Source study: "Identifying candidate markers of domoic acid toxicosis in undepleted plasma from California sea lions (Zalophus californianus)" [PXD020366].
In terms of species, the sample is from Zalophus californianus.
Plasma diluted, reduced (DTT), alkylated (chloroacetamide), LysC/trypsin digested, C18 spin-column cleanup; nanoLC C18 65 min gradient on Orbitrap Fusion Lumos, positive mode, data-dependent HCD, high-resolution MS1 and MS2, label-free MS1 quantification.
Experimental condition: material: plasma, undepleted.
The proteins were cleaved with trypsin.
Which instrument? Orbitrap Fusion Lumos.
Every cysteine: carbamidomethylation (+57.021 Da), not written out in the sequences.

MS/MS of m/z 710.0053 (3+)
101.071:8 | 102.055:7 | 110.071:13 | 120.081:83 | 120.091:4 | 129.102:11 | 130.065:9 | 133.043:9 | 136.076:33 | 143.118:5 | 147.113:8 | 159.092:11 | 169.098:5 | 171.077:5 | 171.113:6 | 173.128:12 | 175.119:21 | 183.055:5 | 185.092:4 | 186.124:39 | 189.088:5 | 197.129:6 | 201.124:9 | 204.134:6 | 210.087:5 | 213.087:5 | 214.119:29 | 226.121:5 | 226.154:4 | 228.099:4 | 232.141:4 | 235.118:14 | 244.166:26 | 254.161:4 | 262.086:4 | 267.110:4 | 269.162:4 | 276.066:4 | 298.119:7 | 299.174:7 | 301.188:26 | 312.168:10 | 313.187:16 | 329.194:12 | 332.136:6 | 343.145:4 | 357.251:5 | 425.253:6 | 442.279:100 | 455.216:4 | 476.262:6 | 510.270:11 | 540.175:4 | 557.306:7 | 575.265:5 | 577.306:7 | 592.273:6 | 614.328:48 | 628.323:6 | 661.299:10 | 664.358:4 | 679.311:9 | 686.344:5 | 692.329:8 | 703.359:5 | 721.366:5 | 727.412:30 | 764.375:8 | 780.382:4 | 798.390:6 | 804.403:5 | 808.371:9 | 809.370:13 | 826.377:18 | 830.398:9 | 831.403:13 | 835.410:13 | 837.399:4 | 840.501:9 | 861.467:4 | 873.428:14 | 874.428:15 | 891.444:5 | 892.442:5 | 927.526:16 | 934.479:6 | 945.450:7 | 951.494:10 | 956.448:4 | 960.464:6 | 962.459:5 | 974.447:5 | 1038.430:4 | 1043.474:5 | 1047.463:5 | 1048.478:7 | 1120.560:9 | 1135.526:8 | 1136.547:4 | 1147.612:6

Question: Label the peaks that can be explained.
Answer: y1 +R = 175.12, y4 +PVA = 442.28, y5 +D = 557.31, y6 +G = 614.33, y7 +I = 727.41, y8 +L = 840.50, y9 +S = 927.53, y11 +GY = 1147.61, b2 +NV = 214.12, b3 +V = 313.19, b5 +YT = 577.31, b9 = 1038.43, y4-NH3 = 425.25, a2 = 186.12, internal YTCD = 540.18, imm. E = 102.06, imm. C(cam) = 133.04, imm. Y = 136.08

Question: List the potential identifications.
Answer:
- NVVYTCDEGYSLIGDPVAR (99%)

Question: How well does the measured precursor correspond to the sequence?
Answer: -0.1 ppm, based on a calculated m/z of 710.0054.

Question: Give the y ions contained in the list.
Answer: y1, y4, y5, y6, y7, y8, y9 and y11.